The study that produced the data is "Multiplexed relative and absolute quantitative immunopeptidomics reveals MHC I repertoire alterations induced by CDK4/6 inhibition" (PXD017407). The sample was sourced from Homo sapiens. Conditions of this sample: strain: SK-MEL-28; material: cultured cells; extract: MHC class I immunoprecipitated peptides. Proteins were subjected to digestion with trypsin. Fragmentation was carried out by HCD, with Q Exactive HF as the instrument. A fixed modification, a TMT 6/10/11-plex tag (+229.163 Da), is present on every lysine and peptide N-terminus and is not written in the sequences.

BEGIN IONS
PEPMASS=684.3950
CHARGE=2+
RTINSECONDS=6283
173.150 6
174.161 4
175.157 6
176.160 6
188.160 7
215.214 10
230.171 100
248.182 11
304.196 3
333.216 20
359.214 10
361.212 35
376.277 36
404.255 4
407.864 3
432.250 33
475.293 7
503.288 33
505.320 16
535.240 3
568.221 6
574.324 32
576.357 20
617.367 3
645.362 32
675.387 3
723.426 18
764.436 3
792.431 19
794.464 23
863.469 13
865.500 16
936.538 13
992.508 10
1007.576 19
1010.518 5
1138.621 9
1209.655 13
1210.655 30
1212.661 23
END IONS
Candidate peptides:
#1 MAAAAFAEK	0.99
Modifications: only the fixed ones; Elemental formula: C56[13C]8H104N12[15N]2O16S; Matched intensity: 77%; Backbone bonds with an ion: 8 of 8; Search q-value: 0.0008; From protein: PRELI domain containing protein 3B (PRELID3B, Q9Y3B1); Position in protein: 186-194; Species: Homo sapiens; Termini: one end was not made by the enzyme
Ions assigned:
376.28 → y(1)
505.32 → y(2)
576.36 → y(3)
723.43 → y(4)
794.46 → y(5)
865.50 → y(6)
936.54 → y(7)
1007.58 → y(8)
361.21 → b(1)
432.25 → b(2)
503.29 → b(3)
574.32 → b(4)
645.36 → b(5)
792.43 → b(6)
863.47 → b(7)
992.51 → b(8)
333.22 → a(1)
404.26 → a(2)
475.29 → a(3)
617.37 → a(5)
764.44 → a(6)
675.39 → precursor-H2O++
230.17 → tag ion